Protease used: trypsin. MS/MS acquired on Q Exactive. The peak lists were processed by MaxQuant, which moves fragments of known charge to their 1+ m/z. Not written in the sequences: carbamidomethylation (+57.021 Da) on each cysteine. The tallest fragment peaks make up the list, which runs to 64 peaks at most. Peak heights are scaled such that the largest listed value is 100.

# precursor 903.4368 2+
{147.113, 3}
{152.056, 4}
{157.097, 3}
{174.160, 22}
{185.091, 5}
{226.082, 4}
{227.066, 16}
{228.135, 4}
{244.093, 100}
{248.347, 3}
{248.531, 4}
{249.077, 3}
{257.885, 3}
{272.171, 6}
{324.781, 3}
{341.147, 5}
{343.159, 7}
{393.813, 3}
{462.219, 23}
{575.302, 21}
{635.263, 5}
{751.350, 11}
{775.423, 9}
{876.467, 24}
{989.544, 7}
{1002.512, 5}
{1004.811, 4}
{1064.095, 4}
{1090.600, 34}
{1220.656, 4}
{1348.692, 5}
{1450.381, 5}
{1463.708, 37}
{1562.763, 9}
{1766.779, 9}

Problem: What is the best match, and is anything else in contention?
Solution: DQVDEETLTSILGEEK
Probability correct: 99%
Lower-ranked matches: none close

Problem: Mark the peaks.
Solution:
147.113 y1
226.082 b2-H2O
227.066 b2-NH3
228.135 internal QV
244.093 b2
343.159 b3
462.219 y4
575.302 y5
775.423 y7
876.467 y8
989.544 y9
1090.600 y10
1348.692 y12
1463.708 y13
1562.763 y14

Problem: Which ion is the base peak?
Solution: Identity of m/z 244.093: b2 - the first 2 residues (DQ), charge 1+.